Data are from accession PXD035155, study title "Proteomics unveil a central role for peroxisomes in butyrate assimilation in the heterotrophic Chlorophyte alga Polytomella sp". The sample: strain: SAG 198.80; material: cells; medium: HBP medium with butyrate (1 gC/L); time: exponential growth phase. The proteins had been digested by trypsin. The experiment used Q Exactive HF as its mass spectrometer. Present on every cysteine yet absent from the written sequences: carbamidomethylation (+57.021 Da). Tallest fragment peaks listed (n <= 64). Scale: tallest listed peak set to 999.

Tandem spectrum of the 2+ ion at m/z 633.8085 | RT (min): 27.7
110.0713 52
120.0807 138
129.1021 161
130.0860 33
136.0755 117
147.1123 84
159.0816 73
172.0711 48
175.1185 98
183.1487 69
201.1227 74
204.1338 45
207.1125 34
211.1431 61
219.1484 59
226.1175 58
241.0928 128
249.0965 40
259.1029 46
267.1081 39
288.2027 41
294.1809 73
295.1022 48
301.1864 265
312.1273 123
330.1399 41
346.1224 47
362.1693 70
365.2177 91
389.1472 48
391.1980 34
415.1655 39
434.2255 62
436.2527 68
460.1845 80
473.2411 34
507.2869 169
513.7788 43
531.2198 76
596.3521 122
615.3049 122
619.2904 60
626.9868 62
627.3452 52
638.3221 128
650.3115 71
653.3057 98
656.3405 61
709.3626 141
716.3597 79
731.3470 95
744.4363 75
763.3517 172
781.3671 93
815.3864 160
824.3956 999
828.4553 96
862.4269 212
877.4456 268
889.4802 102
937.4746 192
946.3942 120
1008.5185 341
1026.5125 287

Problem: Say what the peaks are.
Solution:
147.11	y1
294.18	y2
365.22	y3
436.25	y4
507.29	y5
638.32	y6
709.36	y7
824.40	y8
937.47	y9
1008.52	y10
172.07	b2
259.10	b3
330.14	b4
129.10	y1-H2O
130.09	y1-NH3
241.09	b3-H2O
312.13	b4-H2O
389.15	int. N(deam)AMA
120.08	Imm-F

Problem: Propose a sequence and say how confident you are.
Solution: NGSALN(deam)AMAAAFK
Posterior probability: 0.99